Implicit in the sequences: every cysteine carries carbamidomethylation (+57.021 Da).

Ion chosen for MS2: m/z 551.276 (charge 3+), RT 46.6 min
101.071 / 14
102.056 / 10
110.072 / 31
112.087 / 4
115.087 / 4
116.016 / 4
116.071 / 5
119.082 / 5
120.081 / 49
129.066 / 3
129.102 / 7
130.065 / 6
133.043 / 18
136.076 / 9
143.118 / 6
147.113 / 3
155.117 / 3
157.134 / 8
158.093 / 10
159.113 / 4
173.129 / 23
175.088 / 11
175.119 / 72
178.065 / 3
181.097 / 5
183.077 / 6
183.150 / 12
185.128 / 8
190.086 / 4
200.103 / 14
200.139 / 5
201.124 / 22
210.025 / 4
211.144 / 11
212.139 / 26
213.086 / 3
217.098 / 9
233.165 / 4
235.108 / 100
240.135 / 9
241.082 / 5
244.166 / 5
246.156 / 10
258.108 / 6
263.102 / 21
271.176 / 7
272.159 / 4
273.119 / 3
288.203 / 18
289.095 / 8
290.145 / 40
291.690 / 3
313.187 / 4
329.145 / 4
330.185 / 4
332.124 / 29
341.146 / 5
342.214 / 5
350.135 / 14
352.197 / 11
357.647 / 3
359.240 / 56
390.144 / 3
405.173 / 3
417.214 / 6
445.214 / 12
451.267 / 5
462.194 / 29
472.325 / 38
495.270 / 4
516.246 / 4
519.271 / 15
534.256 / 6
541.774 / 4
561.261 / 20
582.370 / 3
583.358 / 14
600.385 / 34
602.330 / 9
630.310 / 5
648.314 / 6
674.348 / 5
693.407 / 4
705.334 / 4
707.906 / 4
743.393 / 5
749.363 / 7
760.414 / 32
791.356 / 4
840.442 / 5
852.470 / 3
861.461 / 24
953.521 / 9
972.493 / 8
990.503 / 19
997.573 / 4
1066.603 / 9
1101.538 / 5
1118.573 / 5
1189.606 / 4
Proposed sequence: DFSLAQETCQLAIR (high)
Mods: only the fixed ones
Theoretical neutral mass: 1650.8036 Da
Intensity explained: 61%
Cleavages seen: 12 of 13
Order taken from the database: D1-F2
Ion assignments:
101.071	Imm-Q
102.056	Imm-E
112.087	Imm-R-NH3
120.081	Imm-F
133.043	Imm-C(cam)
157.134	int(LA-CO)
158.093	y1-NH3
173.129	int(SL-CO)
175.119	y1
185.128	int(LA)
200.103	int(AQ)
201.124	int(SL)
235.108	a2
258.108	int(QE)
263.102	b2
271.176	y2-NH3
272.159	int(SLA)
288.203	y2
289.095	int(CQ)
313.187	int(LAQ)
329.145	int(AQE)
332.124	b3-H2O
342.214	y3-NH3
350.135	b3
359.240	y3
390.144	int(TCQ)
472.325	y4
516.246	b5-H2O
534.256	b5
583.358	y5-NH3
600.385	y5
743.393	y6-NH3
760.414	y6
791.356	b7
861.461	y7
972.493	y8-H2O
990.503	y8
1101.538	y9-NH3
1118.573	y9
1189.606	y10

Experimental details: The sample comes from Homo sapiens. Conditions of this sample: material: ejaculated spermatozoa. Proteins were subjected to digestion with trypsin. MS/MS fragmentation: HCD.